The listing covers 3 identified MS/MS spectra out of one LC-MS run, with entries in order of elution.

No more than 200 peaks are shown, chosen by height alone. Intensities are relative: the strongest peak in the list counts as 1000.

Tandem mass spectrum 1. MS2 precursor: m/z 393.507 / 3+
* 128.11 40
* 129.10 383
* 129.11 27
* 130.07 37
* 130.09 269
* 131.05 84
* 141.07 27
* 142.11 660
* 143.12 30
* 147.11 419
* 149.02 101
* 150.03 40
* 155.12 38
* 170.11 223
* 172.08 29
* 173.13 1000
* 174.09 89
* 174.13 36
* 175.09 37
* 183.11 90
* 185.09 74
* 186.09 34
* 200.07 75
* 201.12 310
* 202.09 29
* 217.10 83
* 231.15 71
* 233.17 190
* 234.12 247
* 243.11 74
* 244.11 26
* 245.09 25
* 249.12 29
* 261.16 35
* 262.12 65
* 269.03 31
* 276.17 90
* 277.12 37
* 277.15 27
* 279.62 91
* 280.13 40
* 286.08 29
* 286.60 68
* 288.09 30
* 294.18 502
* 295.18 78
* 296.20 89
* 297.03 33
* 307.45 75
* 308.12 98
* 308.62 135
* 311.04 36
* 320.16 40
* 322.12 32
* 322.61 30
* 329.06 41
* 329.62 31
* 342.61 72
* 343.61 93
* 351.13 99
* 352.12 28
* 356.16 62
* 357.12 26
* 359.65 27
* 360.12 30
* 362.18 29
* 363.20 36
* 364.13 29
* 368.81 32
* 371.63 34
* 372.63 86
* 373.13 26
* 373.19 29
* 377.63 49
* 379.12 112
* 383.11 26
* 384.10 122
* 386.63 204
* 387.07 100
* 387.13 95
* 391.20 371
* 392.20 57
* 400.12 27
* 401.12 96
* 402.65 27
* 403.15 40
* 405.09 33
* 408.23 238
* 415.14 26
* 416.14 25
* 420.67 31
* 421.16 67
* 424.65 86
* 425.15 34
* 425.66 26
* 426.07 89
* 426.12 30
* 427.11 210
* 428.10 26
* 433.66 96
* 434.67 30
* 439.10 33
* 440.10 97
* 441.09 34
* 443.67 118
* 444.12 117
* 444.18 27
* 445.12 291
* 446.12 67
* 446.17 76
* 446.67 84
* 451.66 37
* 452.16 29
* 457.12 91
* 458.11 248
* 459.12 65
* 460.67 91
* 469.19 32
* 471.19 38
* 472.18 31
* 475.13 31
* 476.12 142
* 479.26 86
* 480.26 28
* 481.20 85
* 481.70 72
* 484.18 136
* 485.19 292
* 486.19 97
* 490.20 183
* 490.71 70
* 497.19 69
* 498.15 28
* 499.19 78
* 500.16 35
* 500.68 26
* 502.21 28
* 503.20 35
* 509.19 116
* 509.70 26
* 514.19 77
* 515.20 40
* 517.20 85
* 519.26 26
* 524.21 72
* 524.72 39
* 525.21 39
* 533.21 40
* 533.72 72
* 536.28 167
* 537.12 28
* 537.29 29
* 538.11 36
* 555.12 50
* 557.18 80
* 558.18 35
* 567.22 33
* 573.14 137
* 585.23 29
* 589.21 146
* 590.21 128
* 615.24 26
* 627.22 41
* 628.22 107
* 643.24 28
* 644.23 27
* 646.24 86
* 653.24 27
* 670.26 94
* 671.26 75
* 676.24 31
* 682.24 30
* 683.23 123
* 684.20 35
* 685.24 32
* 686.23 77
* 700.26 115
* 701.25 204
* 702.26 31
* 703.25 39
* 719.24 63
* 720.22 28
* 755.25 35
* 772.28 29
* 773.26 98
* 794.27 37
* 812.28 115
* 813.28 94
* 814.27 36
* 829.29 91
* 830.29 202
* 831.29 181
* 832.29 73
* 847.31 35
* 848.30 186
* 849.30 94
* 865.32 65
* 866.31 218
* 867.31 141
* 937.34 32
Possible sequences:
1) ISLFEGANFK with an iron(III) ion in place of three protons (+52.911 Da); the site is not settled: 90%
Taxon: Homo sapiens
Peaks accounted for:
ion	m/z
y1-H2O	129.10
y1-NH3	130.09
y1	147.11
a2	173.13
a2 13C	174.13
b2-H2O	183.11
b2	201.12
int. GAN	243.11
y2-H2O	276.17
y2-NH3	277.15
y2	294.18
y2 13C	295.18
b3-H2O	296.20
y3-NH3	391.20
y3	408.23
y4	479.26
y4 13C	480.26
y5-NH3	519.26
y9-H2O++	524.21
y9-H2O++ 13C	524.72
y9-H2O++ 13C2	525.21
y9++	533.21
y5	536.28
y5 13C	537.29
a5	615.24
b5	643.24
b6-H2O	682.24
b6	700.26
y7-H2O	847.31
y7	865.32

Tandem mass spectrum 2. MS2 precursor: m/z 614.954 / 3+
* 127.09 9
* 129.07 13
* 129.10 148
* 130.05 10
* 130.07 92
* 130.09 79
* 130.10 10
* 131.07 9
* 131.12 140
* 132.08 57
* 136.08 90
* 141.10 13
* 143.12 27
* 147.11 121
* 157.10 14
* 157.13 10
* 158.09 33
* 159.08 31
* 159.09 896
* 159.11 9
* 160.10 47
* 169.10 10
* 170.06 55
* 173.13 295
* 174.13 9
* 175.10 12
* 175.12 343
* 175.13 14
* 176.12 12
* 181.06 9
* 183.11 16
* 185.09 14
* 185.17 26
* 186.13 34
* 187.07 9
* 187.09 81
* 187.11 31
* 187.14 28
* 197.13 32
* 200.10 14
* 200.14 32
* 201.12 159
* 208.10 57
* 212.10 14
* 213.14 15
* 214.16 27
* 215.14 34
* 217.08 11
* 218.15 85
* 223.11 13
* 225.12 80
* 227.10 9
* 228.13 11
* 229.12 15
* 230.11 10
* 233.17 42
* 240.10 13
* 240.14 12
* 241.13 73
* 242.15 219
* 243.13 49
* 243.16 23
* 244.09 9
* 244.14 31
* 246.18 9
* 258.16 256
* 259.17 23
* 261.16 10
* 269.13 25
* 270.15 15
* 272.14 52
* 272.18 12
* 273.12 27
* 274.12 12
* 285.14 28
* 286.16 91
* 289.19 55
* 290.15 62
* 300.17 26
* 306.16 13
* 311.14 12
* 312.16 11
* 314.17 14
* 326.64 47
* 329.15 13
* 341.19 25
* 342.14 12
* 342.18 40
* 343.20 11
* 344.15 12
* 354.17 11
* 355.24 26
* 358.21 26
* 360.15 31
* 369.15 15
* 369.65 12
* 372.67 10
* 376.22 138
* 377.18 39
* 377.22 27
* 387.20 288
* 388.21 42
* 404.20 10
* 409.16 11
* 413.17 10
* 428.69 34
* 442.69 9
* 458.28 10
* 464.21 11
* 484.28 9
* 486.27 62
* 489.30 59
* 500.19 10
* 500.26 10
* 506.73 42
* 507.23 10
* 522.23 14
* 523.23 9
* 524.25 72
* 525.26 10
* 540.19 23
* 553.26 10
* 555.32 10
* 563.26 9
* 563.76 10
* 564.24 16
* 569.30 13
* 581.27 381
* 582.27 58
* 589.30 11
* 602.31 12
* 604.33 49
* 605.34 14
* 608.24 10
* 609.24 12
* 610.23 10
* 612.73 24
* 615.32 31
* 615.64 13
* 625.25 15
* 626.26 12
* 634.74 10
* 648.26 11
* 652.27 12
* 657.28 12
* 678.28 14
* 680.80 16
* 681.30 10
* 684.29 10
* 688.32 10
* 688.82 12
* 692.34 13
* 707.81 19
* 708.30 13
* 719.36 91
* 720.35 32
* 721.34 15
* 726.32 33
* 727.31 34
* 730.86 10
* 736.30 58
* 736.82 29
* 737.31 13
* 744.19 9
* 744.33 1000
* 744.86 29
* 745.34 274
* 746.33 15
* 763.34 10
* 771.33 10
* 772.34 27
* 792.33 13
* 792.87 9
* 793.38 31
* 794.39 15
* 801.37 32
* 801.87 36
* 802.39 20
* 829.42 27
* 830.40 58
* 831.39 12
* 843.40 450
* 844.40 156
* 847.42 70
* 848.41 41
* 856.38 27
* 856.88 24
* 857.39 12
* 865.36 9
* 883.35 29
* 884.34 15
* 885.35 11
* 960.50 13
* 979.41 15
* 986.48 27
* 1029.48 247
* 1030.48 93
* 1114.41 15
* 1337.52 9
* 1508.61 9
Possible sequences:
1) LQLEAQFLQDDISAAK with an iron(III) ion in place of three protons (+52.911 Da); the site is not settled: 90%
Taxon: Homo sapiens
Peaks accounted for:
ion	m/z
y1-H2O	129.10
y1-NH3	130.09
y1	147.11
y2-H2O	200.14
y2-NH3	201.12
a2	214.16
y2	218.15
b2-NH3	225.12
b2	242.15
b2 13C	243.16
y3	289.19
b3	355.24
y4-H2O	358.21
y4	376.22
y4 13C	377.22
y5	489.30
y6	604.33
y6 13C	605.34
y7	719.36
y8	847.42
y15-H2O++	856.38
y15-H2O++ 13C	856.88
y15-H2O++ 13C2	857.39
b7	883.35
y9	960.50
b8-NH3	979.41
b11-NH3	1337.52

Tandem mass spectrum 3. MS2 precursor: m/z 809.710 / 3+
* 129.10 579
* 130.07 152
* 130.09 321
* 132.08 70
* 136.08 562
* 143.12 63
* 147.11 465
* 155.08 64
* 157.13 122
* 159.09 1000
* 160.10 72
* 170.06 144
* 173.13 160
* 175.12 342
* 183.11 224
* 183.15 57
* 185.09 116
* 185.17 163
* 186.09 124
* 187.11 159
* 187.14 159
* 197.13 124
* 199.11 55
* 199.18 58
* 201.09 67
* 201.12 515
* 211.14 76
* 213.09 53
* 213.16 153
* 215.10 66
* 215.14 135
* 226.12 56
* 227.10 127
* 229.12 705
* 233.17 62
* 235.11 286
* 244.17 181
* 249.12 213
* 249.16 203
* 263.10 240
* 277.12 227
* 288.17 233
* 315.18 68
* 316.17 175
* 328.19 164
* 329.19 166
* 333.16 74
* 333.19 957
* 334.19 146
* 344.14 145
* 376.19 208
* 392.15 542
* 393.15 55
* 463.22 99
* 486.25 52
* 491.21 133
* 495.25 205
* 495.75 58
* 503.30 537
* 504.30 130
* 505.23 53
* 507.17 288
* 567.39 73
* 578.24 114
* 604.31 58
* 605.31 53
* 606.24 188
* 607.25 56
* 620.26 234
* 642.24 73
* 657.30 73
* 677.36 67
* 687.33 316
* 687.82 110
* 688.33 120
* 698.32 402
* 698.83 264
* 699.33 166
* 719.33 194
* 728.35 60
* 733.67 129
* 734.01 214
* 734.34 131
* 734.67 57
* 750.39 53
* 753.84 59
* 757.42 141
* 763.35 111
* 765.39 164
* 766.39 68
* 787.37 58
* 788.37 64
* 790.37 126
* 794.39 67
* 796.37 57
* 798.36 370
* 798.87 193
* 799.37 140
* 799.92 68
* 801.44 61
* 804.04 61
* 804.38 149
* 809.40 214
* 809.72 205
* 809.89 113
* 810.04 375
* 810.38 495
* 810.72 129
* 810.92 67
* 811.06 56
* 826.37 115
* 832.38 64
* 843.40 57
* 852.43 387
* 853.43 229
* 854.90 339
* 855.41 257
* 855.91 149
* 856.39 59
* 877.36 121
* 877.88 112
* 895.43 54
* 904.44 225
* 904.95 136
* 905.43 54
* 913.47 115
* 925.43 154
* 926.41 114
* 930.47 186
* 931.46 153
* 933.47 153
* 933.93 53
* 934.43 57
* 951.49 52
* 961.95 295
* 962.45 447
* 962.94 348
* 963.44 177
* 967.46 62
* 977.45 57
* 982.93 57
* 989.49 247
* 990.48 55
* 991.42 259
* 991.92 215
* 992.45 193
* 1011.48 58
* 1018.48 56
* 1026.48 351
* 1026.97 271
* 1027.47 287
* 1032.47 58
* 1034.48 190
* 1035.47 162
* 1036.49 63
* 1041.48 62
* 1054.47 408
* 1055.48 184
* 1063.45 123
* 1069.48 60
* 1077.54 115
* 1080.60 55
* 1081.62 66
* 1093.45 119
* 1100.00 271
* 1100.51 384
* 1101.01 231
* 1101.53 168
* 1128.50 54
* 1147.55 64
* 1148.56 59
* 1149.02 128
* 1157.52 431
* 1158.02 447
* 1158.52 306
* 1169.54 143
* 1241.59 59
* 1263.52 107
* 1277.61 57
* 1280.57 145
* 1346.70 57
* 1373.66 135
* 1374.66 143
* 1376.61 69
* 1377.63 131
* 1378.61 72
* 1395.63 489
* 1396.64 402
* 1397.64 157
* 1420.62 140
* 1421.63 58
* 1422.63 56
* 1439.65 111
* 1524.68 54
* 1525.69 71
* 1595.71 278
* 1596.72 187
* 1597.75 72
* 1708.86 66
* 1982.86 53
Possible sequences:
1) IDFEDVIAEPEGTHSFDGIWK and a sodium ion in place of a proton (+21.982 Da), position not fixed by the fragments: 90%
Taxon: Homo sapiens
Peaks accounted for:
ion	m/z
y1-H2O	129.10
y1-NH3	130.09
y1	147.11
imm(W)	159.09
imm(W) 13C	160.10
int. VI-CO	185.17
int. DV-CO	187.11
int. PE-CO	199.11
a2	201.12
int. VI	213.16
int. DV	215.10
int. PE	227.10
b2	229.12
int. SF	235.11
int. FE-CO	249.12
int. DF	263.10
int. FE	277.12
y2-H2O	315.18
y2-NH3	316.17
int. DVI	328.19
y2	333.19
y2 13C	334.19
int. EDV	344.14
b3	376.19
int. DFE	392.15
int. DFE 13C	393.15
y8-H2O++	486.25
int. FEDV	491.21
y8++	495.25
y8++ 13C	495.75
y4	503.30
y4 13C	504.30
b4	505.23
int. DFED	507.17
b5	620.26
y12++	687.33
b6	719.33
y19+++	733.67
y19+++ 13C	734.01
y19+++ 13C2	734.34
y19+++ 13C3	734.67
y13-H2O++	753.84
y6	765.39
y6 13C	766.39
y14++	798.36
y14++ 13C	798.87
y14++ 13C2	799.37
precursor-NH3+++	804.04
precursor-NH3+++ 13C	804.38
y7	852.43
y7 13C	853.43
y15++	854.90
y15++ 13C	855.41
y15++ 13C2	855.91
y16-H2O++	895.43
y16++	904.44
y17++	961.95
y17++ 13C	962.45
y8	989.49
b18++	991.42
b18++ 13C	991.92
y18++	1026.48
y18++ 13C	1026.97
y18++ 13C2	1027.47
b9	1054.47
b9 13C	1055.48
y19++	1100.00
y19++ 13C	1100.51
y19++ 13C2	1101.01
y10	1147.55
y20++	1157.52
y20++ 13C	1158.02
y20++ 13C2	1158.52
b11	1280.57
y12	1373.66
y12 13C	1374.66
b13-H2O	1420.62
b13-H2O 13C	1421.63
b13-H2O 13C2	1422.63
y13	1524.68
y13 13C	1525.69
y14	1595.71
y14 13C	1596.72

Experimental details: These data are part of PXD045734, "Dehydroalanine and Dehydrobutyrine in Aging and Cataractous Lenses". Species of origin: Homo sapiens. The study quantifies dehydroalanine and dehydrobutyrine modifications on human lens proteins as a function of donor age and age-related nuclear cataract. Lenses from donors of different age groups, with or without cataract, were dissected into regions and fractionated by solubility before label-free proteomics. enzyme=trypsin. How were the spectra acquired? On Q Exactive, using HCD.